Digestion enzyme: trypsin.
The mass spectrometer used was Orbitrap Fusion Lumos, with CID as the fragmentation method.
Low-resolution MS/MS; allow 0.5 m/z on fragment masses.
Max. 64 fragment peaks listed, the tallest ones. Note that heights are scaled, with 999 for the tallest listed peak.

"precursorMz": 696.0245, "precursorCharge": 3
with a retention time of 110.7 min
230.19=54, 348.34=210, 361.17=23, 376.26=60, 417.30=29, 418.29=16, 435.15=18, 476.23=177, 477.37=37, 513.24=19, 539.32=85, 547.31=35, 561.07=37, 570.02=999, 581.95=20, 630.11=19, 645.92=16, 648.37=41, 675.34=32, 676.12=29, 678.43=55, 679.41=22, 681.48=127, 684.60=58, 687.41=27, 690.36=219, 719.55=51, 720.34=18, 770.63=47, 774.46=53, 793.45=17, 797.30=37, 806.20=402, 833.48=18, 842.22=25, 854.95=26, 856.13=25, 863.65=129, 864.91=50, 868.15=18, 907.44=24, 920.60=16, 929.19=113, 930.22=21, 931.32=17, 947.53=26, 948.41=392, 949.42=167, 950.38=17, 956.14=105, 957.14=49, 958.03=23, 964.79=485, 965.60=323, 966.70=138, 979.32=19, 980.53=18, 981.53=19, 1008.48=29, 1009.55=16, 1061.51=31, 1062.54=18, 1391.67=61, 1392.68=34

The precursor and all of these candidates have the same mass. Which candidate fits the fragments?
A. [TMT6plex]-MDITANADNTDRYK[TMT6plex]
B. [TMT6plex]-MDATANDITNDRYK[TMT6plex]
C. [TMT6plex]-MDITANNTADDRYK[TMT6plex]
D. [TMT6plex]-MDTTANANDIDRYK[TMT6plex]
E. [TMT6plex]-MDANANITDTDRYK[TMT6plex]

The answer is B. Matched b and y ions by option: 13 for A, 20 for B, 11 for C, 11 for D and 12 for E.

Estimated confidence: secure, 99%
Marked peaks:
- y3++, 348.34
- b1, 361.17
- y1, 376.26
- b2, 476.23
- b2 isotope, 477.37
- y2, 539.32
- b3, 547.31
- y7++, 570.02
- b9++, 581.95
- b4, 648.37
- y9-H2O++, 675.34
- y3-NH3, 678.43
- y3-NH3 isotope, 679.41
- y9++, 684.60
- b11-H2O++, 687.41
- p-H2O+++, 690.36
- y11++, 770.63
- b12++, 774.46
- y12++, 806.20
- y13++, 863.65
- y5-NH3, 907.44
- b7, 948.41
- b7 isotope, 949.42
- y6-NH3, 1008.48
- y6-NH3 isotope, 1009.55
- b8, 1061.51
- b8 isotope, 1062.54
- b11, 1391.67
- b11 isotope, 1392.68